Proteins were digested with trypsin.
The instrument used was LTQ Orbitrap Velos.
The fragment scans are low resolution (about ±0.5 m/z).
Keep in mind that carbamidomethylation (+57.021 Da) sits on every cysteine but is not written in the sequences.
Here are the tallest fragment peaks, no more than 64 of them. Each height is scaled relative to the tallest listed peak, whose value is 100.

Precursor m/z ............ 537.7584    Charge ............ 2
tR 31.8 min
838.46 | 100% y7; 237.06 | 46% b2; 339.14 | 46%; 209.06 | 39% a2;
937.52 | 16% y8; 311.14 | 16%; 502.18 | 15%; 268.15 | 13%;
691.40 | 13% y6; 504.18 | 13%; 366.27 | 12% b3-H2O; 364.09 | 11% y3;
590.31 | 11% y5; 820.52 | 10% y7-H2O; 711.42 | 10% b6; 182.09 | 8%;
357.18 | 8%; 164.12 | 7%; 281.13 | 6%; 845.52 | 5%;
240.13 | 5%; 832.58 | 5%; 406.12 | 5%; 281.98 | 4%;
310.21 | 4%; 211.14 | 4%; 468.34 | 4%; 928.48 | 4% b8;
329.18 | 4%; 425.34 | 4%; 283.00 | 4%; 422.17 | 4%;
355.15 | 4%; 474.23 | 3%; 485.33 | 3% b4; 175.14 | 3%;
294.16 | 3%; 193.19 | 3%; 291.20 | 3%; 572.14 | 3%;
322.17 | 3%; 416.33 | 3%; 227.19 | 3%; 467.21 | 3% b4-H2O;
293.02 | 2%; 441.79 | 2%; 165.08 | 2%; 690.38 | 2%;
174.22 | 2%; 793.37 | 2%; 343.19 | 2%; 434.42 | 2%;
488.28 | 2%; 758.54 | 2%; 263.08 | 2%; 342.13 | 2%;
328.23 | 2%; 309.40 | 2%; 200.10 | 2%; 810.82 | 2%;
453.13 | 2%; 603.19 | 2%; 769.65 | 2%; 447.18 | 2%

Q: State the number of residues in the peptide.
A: Length: 9 residues.

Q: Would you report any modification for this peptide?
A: No, none.

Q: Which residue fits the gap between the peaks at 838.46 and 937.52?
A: The two peaks differ by 99.06; this matches valine (V), residue mass 99.07.

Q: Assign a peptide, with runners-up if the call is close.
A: HVFTPEGCK
Match confidence: secure